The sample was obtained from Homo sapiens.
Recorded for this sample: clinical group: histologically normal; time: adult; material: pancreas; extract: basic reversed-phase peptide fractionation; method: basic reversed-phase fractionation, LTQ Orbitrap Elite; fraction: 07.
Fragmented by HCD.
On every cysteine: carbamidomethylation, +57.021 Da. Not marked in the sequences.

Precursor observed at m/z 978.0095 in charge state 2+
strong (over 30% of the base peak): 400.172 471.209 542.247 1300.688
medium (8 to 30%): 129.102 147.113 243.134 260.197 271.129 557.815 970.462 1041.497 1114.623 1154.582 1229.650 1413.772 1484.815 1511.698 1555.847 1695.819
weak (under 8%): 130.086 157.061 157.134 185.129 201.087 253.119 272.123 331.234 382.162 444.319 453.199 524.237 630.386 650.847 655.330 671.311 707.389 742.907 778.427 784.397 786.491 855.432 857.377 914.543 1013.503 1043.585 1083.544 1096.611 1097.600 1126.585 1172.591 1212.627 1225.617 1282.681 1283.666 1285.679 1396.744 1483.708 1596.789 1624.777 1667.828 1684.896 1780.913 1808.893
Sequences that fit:
  N(deam)LQNAIADAEQRGELALK, 75%
  NLQN(deam)AIADAEQRGELALK, 15%
  NLQ(deam)NAIADAEQRGELALK, 5%
Localization is not certain.
Measured neutral mass: 1954.004 Da
Identified fragments for the first candidate: 129.102 -> y1-H2O+, 130.086 -> y1-NH3+, 147.113 -> y1+, 157.134 -> int AI-CO, 185.129 -> int AI, 201.087 -> int AE, 243.134 -> int EL, 260.197 -> y2+, 331.234 -> y3+, 444.319 -> y4+, 557.815 -> y10++, 630.386 -> y6+, 650.847 -> y12++, 707.389 -> y13++, 742.907 -> y14++, 786.491 -> y7+, 914.543 -> y8+, 1043.585 -> y9+, 1096.611 -> y10-H2O+, 1097.600 -> y10-NH3+, 1114.623 -> y10+, 1212.627 -> y11-NH3+, 1229.650 -> y11+, 1282.681 -> y12-H2O+, 1283.666 -> y12-NH3+, 1300.688 -> y12+, 1396.744 -> y13-NH3+, 1413.772 -> y13+, 1483.708 -> a14+, 1484.815 -> y14+, 1511.698 -> b14+, 1667.828 -> a16+, 1695.819 -> b16+